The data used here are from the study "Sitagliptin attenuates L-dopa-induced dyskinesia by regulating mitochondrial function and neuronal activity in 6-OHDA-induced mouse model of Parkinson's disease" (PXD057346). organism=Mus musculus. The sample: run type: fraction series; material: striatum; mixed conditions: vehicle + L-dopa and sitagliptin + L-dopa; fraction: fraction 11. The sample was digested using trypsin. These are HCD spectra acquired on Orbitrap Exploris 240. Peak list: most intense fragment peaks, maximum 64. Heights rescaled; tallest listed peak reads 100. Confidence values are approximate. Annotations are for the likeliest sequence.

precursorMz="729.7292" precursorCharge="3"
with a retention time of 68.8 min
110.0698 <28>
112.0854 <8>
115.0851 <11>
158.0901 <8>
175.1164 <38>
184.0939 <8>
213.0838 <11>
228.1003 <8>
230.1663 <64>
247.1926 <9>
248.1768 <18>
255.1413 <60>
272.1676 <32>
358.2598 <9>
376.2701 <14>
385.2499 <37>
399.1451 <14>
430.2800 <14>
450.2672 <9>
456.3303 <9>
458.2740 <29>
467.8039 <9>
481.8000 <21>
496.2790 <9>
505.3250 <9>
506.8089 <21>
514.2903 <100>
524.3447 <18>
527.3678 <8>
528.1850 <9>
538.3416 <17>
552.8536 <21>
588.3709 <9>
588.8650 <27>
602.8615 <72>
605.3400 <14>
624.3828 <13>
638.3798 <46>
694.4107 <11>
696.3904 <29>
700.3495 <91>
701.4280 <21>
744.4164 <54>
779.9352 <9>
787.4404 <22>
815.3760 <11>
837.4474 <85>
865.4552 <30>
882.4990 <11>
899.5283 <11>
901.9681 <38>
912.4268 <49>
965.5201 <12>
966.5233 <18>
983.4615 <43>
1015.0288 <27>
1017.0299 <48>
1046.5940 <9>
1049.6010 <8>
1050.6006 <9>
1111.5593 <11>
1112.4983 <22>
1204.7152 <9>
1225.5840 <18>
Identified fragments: 112.0854 [R-NH3 immonium], 158.0901 [y1-NH3], 175.1164 [y1], 230.1663 [tag ion], 450.2672 [y8^2], 456.3303 [b2], 506.8089 [y9^2], 527.3678 [b3], 701.4280 [b5], 882.4990 [y8-NH3], 899.5283 [y8], 1111.5593 [b9-CH4SO]
Putative peptide: [TMT6plex]-IIASSPDM[Oxidation]DLPTVSALRR
Certainty: 90%
Mods: a TMT 6/10/11-plex tag on the N-terminus and oxidation on M8; Elemental formula: C91[13C]4H164N25[15N]O30S; Monoisotopic mass: 2186.1932 Da; Explained intensity: 14%; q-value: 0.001; Protein match: Pyrroline-5-carboxylate reductase 2 (Pycr2, Q922Q4); Residues: 30-47; Species: Mus musculus; Precursor neutral mass: 2186.166 Da; Residues the ladder does not order: I1-I2, P6-D9, P11-R17